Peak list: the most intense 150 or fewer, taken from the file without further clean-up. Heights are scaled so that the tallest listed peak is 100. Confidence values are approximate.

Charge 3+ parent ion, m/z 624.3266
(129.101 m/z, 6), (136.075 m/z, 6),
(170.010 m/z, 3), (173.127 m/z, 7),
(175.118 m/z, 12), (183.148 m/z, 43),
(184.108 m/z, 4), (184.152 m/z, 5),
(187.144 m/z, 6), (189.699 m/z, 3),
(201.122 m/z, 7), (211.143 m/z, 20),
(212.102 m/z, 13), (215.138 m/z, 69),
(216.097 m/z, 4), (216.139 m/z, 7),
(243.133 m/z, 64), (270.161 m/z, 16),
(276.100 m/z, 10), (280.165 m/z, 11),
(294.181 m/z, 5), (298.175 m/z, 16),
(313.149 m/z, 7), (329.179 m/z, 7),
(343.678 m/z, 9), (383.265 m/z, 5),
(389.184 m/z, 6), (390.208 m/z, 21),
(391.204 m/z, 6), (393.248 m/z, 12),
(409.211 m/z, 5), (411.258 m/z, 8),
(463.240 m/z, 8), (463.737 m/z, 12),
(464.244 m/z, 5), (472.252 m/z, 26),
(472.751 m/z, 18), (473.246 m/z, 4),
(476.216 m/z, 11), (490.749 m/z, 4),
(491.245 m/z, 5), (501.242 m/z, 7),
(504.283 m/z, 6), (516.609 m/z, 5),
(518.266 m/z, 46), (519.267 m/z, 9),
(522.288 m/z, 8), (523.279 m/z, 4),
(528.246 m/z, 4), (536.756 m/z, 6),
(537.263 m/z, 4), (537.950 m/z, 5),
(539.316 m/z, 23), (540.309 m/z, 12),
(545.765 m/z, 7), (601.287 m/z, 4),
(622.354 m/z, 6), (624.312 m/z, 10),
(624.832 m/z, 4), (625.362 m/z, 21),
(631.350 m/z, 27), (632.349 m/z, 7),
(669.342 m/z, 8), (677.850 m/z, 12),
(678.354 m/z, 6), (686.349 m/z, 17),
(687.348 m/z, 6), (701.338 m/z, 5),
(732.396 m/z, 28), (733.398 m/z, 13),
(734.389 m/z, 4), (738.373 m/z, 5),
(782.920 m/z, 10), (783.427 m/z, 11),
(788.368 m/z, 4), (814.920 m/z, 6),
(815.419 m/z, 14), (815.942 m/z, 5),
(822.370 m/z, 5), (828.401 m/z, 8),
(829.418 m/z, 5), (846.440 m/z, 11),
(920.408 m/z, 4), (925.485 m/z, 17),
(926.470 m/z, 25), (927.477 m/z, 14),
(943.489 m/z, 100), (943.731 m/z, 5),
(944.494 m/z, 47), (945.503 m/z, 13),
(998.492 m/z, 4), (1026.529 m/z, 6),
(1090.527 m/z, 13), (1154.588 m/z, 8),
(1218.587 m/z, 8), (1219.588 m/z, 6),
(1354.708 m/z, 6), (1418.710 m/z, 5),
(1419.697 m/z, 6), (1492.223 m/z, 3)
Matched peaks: internal-IS-CO = 173.127, y1 = 175.118, internal-PI-CO = 183.148, internal-PN-CO = 184.108, internal-PI-CO isotope = 184.152, internal-IS = 201.122, internal-PI = 211.143, internal-PN = 212.102, a2 = 215.138, internal-NT = 216.097, a2 isotope = 216.139, b2 = 243.133, internal-QM[Oxidation] = 276.100, internal-PIS-H2O = 280.165, internal-PIS = 298.175, internal-PNT = 313.149, internal-SIQ = 329.179, internal-IQM[Oxidation] = 389.184, y3 = 390.208, internal-PISI = 411.258, y8-H2O++ = 463.240, y8-NH3++ = 463.737, y8++ = 472.252, y8++ isotope = 472.751, internal-SIQM[Oxidation] = 476.216, y4-NH3 = 501.242, y4 = 518.266, y4 isotope = 519.267, b5-H2O = 522.288, y9-H2O++ = 536.756, y9-H2O++ isotope = 537.263, internal-PISIQ = 539.316, y9++ = 545.765, y10-NH3++ = 601.287, y5 = 631.350, y5 isotope = 632.349, internal-PISIQM[Oxidation] = 686.349, internal-PISIQM[Oxidation] isotope = 687.348, y12-NH3++ = 701.338, y6 = 732.396, y6 isotope = 733.398, y14-CH4SO++ = 782.920, y14-CH4SO++ isotope = 783.427, y14++ = 814.920, y7-NH3 = 829.418, y7 = 846.440, y8-H2O = 925.485, y8-NH3 = 926.470, y8-NH3 isotope = 927.477, y8 = 943.489, y8 isotope = 944.494, y8 2nd isotope = 945.503, y9-CH4SO = 1026.529, y9 = 1090.527, y10-CH4SO = 1154.588, y10 = 1218.587, y10 isotope = 1219.588, y12-CH4SO = 1354.708, y12 = 1418.710
Top hit: IEPISIQM[Oxidation]PNTLQSQR (confidence 0.99)
Precursor error: -2.1 ppm; Matched intensity: 78%; Cleavages seen: 11 of 15; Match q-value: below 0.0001; Protein: Allophagy receptor allo-1 (allo-1, Q9U389); Neutral mass: 1869.958 Da

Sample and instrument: The sample analysed here came from Caenorhabditis elegans. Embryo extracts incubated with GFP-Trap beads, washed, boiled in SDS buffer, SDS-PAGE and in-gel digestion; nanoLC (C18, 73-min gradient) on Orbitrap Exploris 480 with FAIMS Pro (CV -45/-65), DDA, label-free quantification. Sample conditions: material: embryos; treatment: heat stress (26 °C); extract: GFP-Trap immunoprecipitation. Digestion was done with trypsin. These are HCD spectra acquired on Orbitrap Exploris 480.